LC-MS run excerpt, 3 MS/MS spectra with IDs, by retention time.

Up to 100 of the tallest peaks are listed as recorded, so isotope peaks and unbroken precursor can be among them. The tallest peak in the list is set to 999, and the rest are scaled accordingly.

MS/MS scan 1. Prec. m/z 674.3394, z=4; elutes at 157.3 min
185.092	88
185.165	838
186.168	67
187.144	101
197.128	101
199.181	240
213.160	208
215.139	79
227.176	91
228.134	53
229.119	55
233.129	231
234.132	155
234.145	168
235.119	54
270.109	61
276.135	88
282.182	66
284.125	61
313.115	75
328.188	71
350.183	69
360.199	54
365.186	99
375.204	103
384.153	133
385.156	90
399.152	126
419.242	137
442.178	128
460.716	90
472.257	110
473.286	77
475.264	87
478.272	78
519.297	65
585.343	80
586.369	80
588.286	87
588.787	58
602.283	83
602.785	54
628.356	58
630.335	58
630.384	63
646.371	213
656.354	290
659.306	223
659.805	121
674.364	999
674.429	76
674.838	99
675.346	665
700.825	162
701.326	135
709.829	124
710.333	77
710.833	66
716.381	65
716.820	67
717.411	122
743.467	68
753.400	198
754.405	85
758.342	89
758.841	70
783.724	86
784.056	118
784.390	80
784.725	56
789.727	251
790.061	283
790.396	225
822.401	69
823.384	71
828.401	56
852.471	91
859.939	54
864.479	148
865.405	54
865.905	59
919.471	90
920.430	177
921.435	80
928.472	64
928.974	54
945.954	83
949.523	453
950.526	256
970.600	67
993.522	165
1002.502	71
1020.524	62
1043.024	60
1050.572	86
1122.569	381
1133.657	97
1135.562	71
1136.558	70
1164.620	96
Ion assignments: {"185.165": "a2+", "186.168": "a2+ isotope", "213.160": "b2+", "234.145": "y2+", "270.109": "int(DPG)", "284.125": "int(PGE)", "328.188": "b3+", "365.186": "y3+", "375.204": "int(VFQ)", "399.152": "int(DPGE)", "472.257": "int(PVFQ)", "475.264": "y8++", "478.272": "y4+", "585.343": "int(PVFQI)", "716.381": "int(PVFQIM)", "753.400": "y6+", "754.405": "y6+ isotope", "789.727": "y20+++", "790.061": "y20+++ isotope", "790.396": "y20+++ 2nd isotope", "852.471": "y7+", "859.939": "y14++", "919.471": "y15-H2O++", "928.472": "y15++", "928.974": "y15++ isotope", "949.523": "y8+", "950.526": "y8+ isotope", "1050.572": "y9+", "1135.562": "y19++", "1164.620": "y10+"}
Rank 1: VIDPGEDLHRDPWNTPVFQIMSK
Confidence: 0.99
Molecular formula: C121H184N32O36S
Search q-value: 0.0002
Source protein: CBS domain protein (CT2044, Q8KAV7)
Location: 67-89
Taxon: Chlorobaculum tepidum

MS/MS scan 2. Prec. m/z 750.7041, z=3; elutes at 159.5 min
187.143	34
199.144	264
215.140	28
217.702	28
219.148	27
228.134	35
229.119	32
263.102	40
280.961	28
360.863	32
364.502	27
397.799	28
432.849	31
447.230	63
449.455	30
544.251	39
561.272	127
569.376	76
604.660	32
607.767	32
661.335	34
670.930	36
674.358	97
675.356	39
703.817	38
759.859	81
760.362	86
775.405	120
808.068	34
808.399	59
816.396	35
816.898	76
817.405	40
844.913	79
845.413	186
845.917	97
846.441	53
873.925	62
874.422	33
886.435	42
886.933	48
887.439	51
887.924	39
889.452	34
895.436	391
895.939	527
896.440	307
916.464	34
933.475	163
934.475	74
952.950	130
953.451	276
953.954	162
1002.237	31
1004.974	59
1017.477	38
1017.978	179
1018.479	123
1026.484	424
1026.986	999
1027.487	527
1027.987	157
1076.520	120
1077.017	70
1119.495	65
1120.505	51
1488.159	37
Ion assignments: {"187.143": "int(TL-CO)", "199.144": "b2+", "215.140": "int(TL)", "228.134": "int(LN)", "263.102": "int(FD)", "447.230": "y4+", "544.251": "y5-NH3+", "561.272": "y5+", "674.358": "y6+", "675.356": "y6+ isotope", "759.859": "y14++", "760.362": "y14++ isotope", "775.405": "y7+", "816.396": "y15++", "844.913": "y16++", "846.441": "y8+", "886.435": "y17-H2O++", "886.933": "y17-H2O++ isotope", "887.439": "y17-H2O++ 2nd isotope", "895.436": "y17++", "895.939": "y17++ isotope", "896.440": "y17++ 2nd isotope", "933.475": "y9+", "934.475": "y9+ isotope", "952.950": "y18++", "953.451": "y18++ isotope", "953.954": "y18++ 2nd isotope", "1017.477": "y19-H2O++", "1017.978": "y19-NH3++", "1018.479": "y19-NH3++ isotope", "1026.484": "y19++", "1026.986": "y19++ isotope", "1027.487": "y19++ 2nd isotope", "1027.987": "y19++ 3rd isotope"}
Rank 1: VVFDTGLLFSTDSATLNANSR with a sodium ion in place of a proton (+21.982 Da) (unlocalised)
Confidence: 0.90
Source protein: OmpA family protein (CT1353, Q8KCR0)
Location: 106-126
Taxon: Chlorobaculum tepidum

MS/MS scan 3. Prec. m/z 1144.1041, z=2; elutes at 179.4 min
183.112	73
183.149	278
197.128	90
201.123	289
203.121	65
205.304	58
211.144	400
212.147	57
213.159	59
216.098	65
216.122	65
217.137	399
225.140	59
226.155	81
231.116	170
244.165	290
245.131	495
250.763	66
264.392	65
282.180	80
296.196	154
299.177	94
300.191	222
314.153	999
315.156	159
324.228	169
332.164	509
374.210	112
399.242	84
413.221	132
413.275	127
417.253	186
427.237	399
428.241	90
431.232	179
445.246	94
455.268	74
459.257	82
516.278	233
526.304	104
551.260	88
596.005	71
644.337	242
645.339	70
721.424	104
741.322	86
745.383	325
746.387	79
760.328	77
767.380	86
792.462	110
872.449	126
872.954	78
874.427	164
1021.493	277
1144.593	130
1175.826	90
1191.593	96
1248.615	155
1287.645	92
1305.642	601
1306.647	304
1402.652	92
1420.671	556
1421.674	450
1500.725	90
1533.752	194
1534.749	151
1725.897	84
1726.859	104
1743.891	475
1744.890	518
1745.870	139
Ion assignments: {"183.112": "int(LS-H2O)", "183.149": "int(PL-CO)", "197.128": "int(VP)", "201.123": "int(LS)", "211.144": "int(PL)", "212.147": "int(PL) isotope", "213.159": "int(IV)", "216.098": "int(GSA)", "217.137": "a2+", "226.155": "y2-H2O+", "244.165": "y2+", "245.131": "b2+", "282.180": "int(SIV-H2O)", "300.191": "int(SIV)", "314.153": "b3-H2O+", "315.156": "b3-H2O+ isotope", "324.228": "int(PLL)", "332.164": "b3+", "413.275": "int(LSIV)", "417.253": "a4+", "427.237": "b4-H2O+", "428.241": "b4-H2O+ isotope", "445.246": "b4+", "459.257": "y5+", "516.278": "y6+", "526.304": "b5-H2O+", "644.337": "y8+", "645.339": "y8+ isotope", "745.383": "y9+", "746.387": "y9+ isotope", "767.380": "y17++", "872.449": "y19++", "872.954": "y19++ isotope", "874.427": "y10+", "1021.493": "y11+", "1191.593": "y13+", "1248.615": "y14+", "1305.642": "y15+", "1306.647": "y15+ isotope", "1402.652": "y16-H2O+", "1420.671": "y16+", "1421.674": "y16+ isotope", "1533.752": "y17+", "1534.749": "y17+ isotope", "1726.859": "y19-NH3+", "1743.891": "y19+", "1744.890": "y19+ isotope"}
Rank 1: MLSIVPLLN[+0.9840]GGGLFETGAGGSAPK
Confidence: 0.99
Molecular formula: C102H167N25O32S
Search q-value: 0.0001
Source protein: Isocitrate dehydrogenase [NADP] (icd, Q8KFH5)
Location: 566-589
Taxon: Chlorobaculum tepidum

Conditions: The sample derives from Chlorobaculum tepidum TLS. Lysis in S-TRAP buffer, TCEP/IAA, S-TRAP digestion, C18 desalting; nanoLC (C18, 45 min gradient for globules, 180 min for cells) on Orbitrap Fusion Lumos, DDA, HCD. Sample details: material: whole cell lysate; time: 40 hours post incubation. The proteins were cleaved with trypsin. Fragmentation method: HCD.